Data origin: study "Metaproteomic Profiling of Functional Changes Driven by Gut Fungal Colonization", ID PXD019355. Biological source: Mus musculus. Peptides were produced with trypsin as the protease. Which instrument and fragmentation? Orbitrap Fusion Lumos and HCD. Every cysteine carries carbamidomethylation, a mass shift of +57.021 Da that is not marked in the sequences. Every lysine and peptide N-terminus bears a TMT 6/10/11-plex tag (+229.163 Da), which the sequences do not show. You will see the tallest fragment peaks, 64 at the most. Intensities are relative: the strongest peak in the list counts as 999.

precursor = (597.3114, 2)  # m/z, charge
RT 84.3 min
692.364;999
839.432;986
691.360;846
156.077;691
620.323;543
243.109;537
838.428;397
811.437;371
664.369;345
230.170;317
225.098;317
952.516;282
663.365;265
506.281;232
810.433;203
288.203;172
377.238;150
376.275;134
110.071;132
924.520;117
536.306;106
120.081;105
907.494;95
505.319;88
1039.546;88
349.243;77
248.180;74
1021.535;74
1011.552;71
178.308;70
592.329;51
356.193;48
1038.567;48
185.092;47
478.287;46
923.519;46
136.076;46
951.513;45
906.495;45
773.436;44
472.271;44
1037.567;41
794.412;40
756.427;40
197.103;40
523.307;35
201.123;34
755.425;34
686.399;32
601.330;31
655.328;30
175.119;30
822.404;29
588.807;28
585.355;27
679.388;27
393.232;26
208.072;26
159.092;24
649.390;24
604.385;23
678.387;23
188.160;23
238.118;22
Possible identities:
1. FENAFLSH	near certain, 99%
Explained intensity: 50%
Cleavages seen: 7 of 7
Source protein: ATP synthase F(1) complex subunit alpha, mitochondrial (Atp5f1a, Q03265)
Protein positions: 507-514
Protein's organism: Mus musculus
Cleavage: one end was not made by the enzyme
Order not shown by the fragments: none
Labelled peaks: y1 156.077; y2 243.109; y3 356.193; b1 377.238; b2 506.281; b3 620.323; b4 691.360; b5 838.428; b6 951.513; y2-H2O 225.098; a1 349.243; a2 478.287; a3 592.329; a4 663.365; a5 810.433; a6 923.519; LS internal 201.123; immonium H 110.071; immonium F 120.081; whole tag 230.170